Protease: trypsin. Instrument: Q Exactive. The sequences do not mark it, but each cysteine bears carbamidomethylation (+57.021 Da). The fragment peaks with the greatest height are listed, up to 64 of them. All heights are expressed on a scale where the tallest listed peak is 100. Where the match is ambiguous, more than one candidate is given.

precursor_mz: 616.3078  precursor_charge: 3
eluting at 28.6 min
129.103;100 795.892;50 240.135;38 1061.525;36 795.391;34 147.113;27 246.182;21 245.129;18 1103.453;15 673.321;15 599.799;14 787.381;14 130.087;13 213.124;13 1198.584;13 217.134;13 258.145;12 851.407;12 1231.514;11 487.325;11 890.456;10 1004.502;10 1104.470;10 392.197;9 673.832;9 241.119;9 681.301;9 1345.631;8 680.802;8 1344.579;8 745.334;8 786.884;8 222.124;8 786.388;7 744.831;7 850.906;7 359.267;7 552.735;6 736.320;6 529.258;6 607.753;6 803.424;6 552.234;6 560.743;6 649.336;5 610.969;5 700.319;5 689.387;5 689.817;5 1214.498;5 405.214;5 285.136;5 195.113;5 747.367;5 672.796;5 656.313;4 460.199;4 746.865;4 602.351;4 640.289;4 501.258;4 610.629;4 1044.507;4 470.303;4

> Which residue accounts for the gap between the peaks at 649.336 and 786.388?
Observed 137.052, residue mass 137.059, matched to histidine (H).

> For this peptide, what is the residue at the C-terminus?
K = lysine.

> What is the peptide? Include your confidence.
KEPFFHGNSNSDQLVK
Assignment confidence: 99%
Close rivals: none close

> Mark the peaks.
147.113 y1+
246.182 y2+
359.267 y3+
487.325 y4+
602.351 y5+
689.387 y6+
803.424 y7+
890.456 y8+
1004.502 y9+
1061.525 y10+
1198.584 y11+
599.799 y11++
746.865 y13++
795.391 y14++
258.145 b2+
649.336 b5+
786.388 b6+
680.802 b12++
744.831 b13++
850.906 b15++
129.103 y1-H2O+
130.087 y1-NH3+
470.303 y4-NH3+
786.884 y14-NH3++
851.407 y15-NH3++
240.135 b2-H2O+
241.119 b2-NH3+
736.320 b13-NH3++
610.629 precursor-NH3+++
217.134 PF-CO internal
245.129 PF internal
285.136 FH internal
392.197 PFF internal
529.258 PFFH internal
700.319 PFFHGN internal
610.969 precursor-NH3+++ isotope
681.301 b12++ isotope
745.334 b13++ isotope
747.367 y13++ isotope
787.381 y14-NH3++ isotope
795.892 y14++ isotope

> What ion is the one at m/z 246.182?
The peak at m/z 246.182 is assigned to y2+, which represents the last 2 residues (VK), charge 1+.